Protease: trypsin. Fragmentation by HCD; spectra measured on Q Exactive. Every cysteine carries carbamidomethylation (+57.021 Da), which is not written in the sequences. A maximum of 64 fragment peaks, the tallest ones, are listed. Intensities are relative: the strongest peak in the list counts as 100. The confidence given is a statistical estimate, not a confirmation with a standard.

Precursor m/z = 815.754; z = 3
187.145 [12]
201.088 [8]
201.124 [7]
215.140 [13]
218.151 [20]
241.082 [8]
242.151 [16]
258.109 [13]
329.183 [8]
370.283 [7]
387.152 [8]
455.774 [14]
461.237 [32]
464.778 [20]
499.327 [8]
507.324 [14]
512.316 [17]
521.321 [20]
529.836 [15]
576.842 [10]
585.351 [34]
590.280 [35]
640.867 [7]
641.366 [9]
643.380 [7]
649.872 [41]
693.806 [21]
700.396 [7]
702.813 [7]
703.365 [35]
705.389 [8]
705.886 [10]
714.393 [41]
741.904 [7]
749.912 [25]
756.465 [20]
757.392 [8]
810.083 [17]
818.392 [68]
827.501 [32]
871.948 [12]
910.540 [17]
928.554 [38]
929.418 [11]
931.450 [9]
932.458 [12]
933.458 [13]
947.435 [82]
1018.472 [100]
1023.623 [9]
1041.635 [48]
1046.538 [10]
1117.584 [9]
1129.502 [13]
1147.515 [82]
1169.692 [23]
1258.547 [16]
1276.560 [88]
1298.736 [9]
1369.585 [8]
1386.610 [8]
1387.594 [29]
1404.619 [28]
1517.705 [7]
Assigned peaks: 218.151 = y2, 461.237 = y4, 590.280 = y5, 703.365 = y6, 818.392 = y7, 947.435 = y8, 1018.472 = y9, 1147.515 = y10, 1276.560 = y11, 1404.619 = y12, 702.813 = y12^2+, 1517.705 = y13, 370.283 = b3, 499.327 = b4, 827.501 = b8, 928.554 = b9, 464.778 = b9^2+, 1041.635 = b10, 521.321 = b10^2+, 1169.692 = b11, 585.351 = b11^2+, 1298.736 = b12, 649.872 = b12^2+, 714.393 = b13^2+, 749.912 = b14^2+, 871.948 = b16^2+, 201.124 = y2-17, 329.183 = y3-18, 929.418 = y8-18, 1129.502 = y10-18, 1258.547 = y11-18, 1386.610 = y12-18, 1387.594 = y12-17, 693.806 = y12-18^2+, 910.540 = b9-18, 455.774 = b9-18^2+, 1023.623 = b10-18, 512.316 = b10-18^2+, 576.842 = b11-17^2+, 640.867 = b12-18^2+, 705.389 = b13-18^2+, 705.886 = b13-17^2+, 810.083 = parent-17^3+, 187.145 = internal TI-28, 201.088 = internal EA, 215.140 = internal TI, 242.151 = internal LQ, 258.109 = internal QE, 387.152 = internal QEE, 641.366 = b12-18^2+ isotope
Candidate: KKLEGTIGTLQEEAEDLENEAK - 0.99
Monoisotopic mass: 2444.2282 Da
Share of listed intensity explained: 90%
Bond coverage: 14 of 21
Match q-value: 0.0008
Neutral mass: 2444.240 Da
Stretches of unproven order: K1-L3, G5-G8, N19-E20, A21-K22